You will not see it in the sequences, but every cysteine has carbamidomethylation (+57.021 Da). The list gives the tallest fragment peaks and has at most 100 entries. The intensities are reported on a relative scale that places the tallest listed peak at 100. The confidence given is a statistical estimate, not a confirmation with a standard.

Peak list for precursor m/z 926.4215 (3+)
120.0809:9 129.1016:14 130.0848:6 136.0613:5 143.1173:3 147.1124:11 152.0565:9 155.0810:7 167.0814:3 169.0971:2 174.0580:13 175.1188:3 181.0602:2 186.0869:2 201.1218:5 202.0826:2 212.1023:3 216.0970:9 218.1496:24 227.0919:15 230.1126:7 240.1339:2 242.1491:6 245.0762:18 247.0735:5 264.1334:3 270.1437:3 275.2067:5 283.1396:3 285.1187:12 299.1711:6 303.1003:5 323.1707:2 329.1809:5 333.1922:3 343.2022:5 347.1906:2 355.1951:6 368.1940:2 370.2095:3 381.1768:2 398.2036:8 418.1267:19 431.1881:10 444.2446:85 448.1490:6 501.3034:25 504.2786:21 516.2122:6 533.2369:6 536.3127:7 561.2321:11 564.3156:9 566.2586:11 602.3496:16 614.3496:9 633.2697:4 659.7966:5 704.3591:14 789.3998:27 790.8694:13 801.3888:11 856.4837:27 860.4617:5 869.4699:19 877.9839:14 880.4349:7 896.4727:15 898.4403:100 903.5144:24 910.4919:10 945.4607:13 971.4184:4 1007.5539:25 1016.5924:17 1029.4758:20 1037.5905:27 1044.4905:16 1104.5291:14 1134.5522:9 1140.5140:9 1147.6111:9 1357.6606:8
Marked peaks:
147.1124	y1 +K
218.1496	y2 +A
347.1906	y3 +E
444.2446	y4 +P
614.3496	y6 +GI
910.4919	y9 +PAQ
1007.5539	y10 +P
504.2786	y10 2+
247.0735	b2 +MD
448.1490	b4 +SN
561.2321	b5 +I
129.1016	y1-H2O
130.0848	y1-NH3
201.1218	y2-NH3
329.1809	y3-H2O
1147.6111	y12-H3PO4
789.3998	y16-H3PO4 2+
971.4184	b9-NH3
533.2369	a5
299.1711	IQG internal
370.2095	AQGI internal
431.1881	PGFE internal
564.3156	PPAQGI internal
120.0809	immonium F
Peptide call: MDSNIQGIENPGFEAS[Phospho]PPAQGIPEAK (90%)
Mods: phosphorylation on S16
Calculated monoisotopic mass: 2776.2415 Da
Precursor error: +0.4 ppm
Matched intensity: 33%
Cleavages seen: 10 of 25
Source protein: V-type immunoglobulin domain-containing suppressor of T-cell activation (VSIR, Q9H7M9)
Taxon: Homo sapiens
Measured neutral mass: 2776.243 Da

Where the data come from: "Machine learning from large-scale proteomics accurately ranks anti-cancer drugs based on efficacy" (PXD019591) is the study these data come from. Taxonomy: Homo sapiens. Sample conditions: material: cancer cell line. Digestion protease: trypsin. The instrument was Q Exactive Plus.